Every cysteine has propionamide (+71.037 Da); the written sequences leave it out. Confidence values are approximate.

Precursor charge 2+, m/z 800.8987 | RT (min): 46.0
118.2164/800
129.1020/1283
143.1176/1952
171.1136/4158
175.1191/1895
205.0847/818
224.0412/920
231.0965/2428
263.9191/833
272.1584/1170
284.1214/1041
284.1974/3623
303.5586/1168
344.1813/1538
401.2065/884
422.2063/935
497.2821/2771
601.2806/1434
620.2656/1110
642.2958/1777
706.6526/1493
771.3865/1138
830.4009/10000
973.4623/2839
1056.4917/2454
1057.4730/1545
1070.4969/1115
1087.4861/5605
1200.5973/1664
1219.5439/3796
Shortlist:
  AVTELNE[Methyl]PLSNEDR, good, 90%
PTMs: methylation on E7
Calculated mass: 1599.7740 Da
Error: +5.5 ppm
Intensity explained: 57%
Bonds covered: 8 of 13
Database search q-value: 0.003
Source protein: 14-3-3 protein eta (YWHAH, P68509)
Location: 29-42
Protein's organism: Bos taurus
Order taken from the database: A1-V2, P8-L9, S10-D13
Matched peaks: y1 (175.1191); y5 (620.2656); y7 (830.4009); y8 (973.4623); y9 (1087.4861); y10 (1200.5973); b2 (171.1136); b3 (272.1584); b4 (401.2065); b7 (771.3865); a2 (143.1176); int TE (231.0965); int TEL (344.1813)

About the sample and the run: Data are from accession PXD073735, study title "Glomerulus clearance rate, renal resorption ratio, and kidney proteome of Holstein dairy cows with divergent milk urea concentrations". The sample material stems from Bos taurus. Sample conditions: strain: German Holstein; material: kidney cortex and medulla; medium: total mixed ration, 15% crude protein. Digestion of the proteins employed trypsin. The spectra were recorded on Q Exactive HF.